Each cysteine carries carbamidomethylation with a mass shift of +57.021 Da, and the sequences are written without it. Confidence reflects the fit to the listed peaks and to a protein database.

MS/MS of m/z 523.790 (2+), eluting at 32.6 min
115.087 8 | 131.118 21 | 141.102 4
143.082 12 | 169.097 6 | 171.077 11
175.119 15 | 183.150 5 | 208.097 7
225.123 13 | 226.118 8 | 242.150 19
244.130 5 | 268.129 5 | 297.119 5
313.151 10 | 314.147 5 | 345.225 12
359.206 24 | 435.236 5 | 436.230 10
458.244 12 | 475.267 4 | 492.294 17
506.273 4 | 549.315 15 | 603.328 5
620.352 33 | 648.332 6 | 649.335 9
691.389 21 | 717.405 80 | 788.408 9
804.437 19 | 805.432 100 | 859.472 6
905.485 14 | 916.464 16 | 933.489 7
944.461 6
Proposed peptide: LQNAQFGIR
Chance of being right: 0.99
PTMs: none
Molecular formula: C46H75N15O13
Monoisotopic mass: 1045.5669 Da
Explained intensity: 46%
Measured neutral mass: 1045.565 Da
Residues whose order the peaks leave open: G7-I8
Peaks accounted for: 175.119: y1, 225.123: b2-NH3, 242.150: b2, 314.147: internal QNA, 345.225: y3, 475.267: y4-NH3, 492.294: y4, 603.328: y5-NH3, 620.352: y5, 691.389: y6, 788.408: y7-NH3, 805.432: y7, 916.464: y8-NH3, 933.489: y8

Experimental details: Material from Homo sapiens was analysed. Fragmentation technique: HCD.